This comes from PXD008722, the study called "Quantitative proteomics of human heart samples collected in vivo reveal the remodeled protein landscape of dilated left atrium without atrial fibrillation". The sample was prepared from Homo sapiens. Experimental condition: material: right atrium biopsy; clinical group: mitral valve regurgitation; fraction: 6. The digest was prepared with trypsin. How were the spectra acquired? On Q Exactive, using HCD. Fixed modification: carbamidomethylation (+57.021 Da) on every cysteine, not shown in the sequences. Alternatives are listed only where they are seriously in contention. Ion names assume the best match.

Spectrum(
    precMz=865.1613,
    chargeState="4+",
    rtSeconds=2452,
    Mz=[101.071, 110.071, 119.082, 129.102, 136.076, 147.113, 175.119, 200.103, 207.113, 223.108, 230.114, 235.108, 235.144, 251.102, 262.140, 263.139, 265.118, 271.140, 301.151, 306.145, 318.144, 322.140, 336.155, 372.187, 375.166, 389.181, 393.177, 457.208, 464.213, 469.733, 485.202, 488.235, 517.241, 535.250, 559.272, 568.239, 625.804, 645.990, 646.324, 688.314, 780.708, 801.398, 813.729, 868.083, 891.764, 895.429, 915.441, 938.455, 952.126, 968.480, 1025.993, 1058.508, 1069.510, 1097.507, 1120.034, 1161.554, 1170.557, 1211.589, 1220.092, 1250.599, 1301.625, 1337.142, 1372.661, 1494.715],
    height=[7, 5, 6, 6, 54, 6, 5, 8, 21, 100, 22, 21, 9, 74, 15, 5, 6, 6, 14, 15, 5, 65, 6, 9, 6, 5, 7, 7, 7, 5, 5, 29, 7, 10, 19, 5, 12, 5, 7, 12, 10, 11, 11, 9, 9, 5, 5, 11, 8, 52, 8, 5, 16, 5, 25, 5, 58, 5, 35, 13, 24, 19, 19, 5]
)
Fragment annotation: 147.113 [y1 +K], 262.140 [y2 +D], 488.235 [y4 +PE], 559.272 [y5 +A], 688.314 [y6 +E], 801.398 [y7 +L], 938.455 [y8 +H], 469.733 [y8^2], 1250.599 [y11 +PSQ], 625.804 [y11^2], 1494.715 [y13 +PF], 968.480 [y17^2], 645.990 [y17^3], 1025.993 [y18^2 +D], 1069.510 [y19^2 +S], 1120.034 [y20^2 +T], 1170.557 [y21^2 +T], 780.708 [y21^3], 1220.092 [y22^2 +V], 813.729 [y22^3], 1301.625 [y23^2 +Y], 868.083 [y23^3], 1337.142 [y24^2 +A], 891.764 [y24^3], 1372.661 [y25^2 +A], 915.441 [y25^3], 251.102 [b2 +SY], 322.140 [b3 +A], 485.202 [b4 +Y], 129.102 [y1-18], 1161.554 [y21-18^2], 1211.589 [y22-17^2], 568.239 [b5-18], 223.108 [a2], 457.208 [a4], 200.103 [int QA], 207.113 [int YA-28], 230.114 [int TQ], 235.108 [int YA], 235.144 [int YV-28], 263.139 [int YV], 265.118 [int YT], 271.140 [int QAA], 301.151 [int TQA], 306.145 [int AAY], 318.144 [int AYT-18], 336.155 [int AYT], 372.187 [int TQAA], 375.166 [int YTQ-18], 393.177 [int YTQ], 464.213 [int AYTQ], 101.071 [immonium Q], 110.071 [immonium H], 136.076 [immonium Y], 646.324 [y17^3 M+1]
ID: SYAYTQAAYVTTSDPTRSPFPSQHLEAPEDK - high
Modified residues: none | Theoretical neutral mass: 3456.6110 Da | Matched intensity: 94% | Bond coverage: 21 of 30 | Source protein: Dystrophin (DMD, P11532) | Location: 298-328 | Taxon: Homo sapiens | Measured neutral mass: 3456.616 Da